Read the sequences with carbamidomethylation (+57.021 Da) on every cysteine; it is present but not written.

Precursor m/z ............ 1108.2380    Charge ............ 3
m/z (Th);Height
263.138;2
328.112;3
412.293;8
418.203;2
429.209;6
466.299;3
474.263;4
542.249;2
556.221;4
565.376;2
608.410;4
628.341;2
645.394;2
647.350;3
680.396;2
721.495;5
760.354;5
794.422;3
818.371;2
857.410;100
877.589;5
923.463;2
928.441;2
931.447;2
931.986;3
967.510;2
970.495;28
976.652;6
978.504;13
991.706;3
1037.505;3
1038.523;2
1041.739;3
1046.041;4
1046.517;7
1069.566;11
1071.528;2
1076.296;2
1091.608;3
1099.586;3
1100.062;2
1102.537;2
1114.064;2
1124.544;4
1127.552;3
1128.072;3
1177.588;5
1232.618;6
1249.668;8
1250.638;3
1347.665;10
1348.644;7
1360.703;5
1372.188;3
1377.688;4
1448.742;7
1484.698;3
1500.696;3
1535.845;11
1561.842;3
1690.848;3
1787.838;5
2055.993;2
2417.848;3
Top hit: KLGIPVIGVVDTNNDPDDIDYVIPGNDDAIR (0.90)
Elemental formula: C145H232N38O51
Calculated mass: 3321.6729 Da
Matched intensity: 65%
Cleavages seen: 14 of 30
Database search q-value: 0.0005
Protein: Small ribosomal subunit protein uS2 (rpsB, A0A9E4KF11)
Protein positions: 174-204
Stretches of unproven order: K1-I4, P5-V6, G8-V9, D11-D15, P16-D18, G25-D27, D28-R31
Interpreted peaks: 263.138 (internal-YV) | 328.112 (internal-DPD) | 412.293 (b4) | 429.209 (y8²⁺) | 466.299 (internal-PVIGV) | 474.263 (y4) | 556.221 (internal-PDDID) | 608.410 (b6) | 721.495 (b7) | 760.354 (y7) | 857.410 (y8) | 877.589 (b9) | 923.463 (b18-NH3²⁺) | 931.986 (b18²⁺) | 970.495 (y9) | 976.652 (b10) | 1037.505 (b20-NH3²⁺) | 1046.041 (b20²⁺) | 1069.566 (y10) | 1102.537 (p-NH3³⁺) | 1127.552 (b21²⁺) | 1232.618 (y11) | 1347.665 (y12) | 1535.845 (b15) | 1787.838 (y16)

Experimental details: Conditions of this sample: organism: Loripes orbiculatus with symbionts (Candidatus Thiodiazotropha taylori, Shewanella sp.); material: gill tissue; setting: intertidal seagrass sediment. The sample was digested using trypsin. Instrument and fragmentation method: Q Exactive HF, HCD.